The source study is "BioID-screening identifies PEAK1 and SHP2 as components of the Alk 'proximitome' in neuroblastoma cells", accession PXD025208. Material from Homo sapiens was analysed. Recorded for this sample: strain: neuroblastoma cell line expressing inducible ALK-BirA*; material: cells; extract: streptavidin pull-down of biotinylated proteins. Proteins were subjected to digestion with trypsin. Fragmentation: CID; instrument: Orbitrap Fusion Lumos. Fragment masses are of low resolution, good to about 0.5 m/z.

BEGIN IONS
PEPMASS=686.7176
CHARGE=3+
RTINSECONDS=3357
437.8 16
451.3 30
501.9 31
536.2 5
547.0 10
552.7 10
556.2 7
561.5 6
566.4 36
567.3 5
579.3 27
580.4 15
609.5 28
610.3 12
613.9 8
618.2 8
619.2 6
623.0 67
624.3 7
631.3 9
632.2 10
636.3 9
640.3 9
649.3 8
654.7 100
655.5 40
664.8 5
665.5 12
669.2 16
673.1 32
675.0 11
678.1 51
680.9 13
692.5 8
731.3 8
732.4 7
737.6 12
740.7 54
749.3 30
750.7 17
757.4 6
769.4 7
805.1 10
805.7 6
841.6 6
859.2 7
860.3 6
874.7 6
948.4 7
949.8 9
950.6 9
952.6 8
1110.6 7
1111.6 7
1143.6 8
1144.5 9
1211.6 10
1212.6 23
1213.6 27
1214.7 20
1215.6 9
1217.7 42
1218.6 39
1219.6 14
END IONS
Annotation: 451.3 is y1, 579.3 is y2, 655.5 is y8++, 675.0 is b9-H2O++, 680.9 is p-H2O+++, 692.5 is y3, 731.3 is b4-H2O or b10-H2O++, 740.7 is b10++, 749.3 is b4, 948.4 is y5, 1110.6 is b7, 1212.6 is y7
Proposed peptide: [+304.2071]-DSLEPTYQQLQK[+304.2071]
Confidence: probable
Not ruled out: none in contention
Chemical formula: C79[13C]14H150N18[15N]4O29; Precursor error: +0.9 ppm; Bond coverage: 6 of 11; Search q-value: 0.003; Measured neutral mass: 2057.131 Da; Residues whose order the peaks leave open: D1-E4, T6-Y7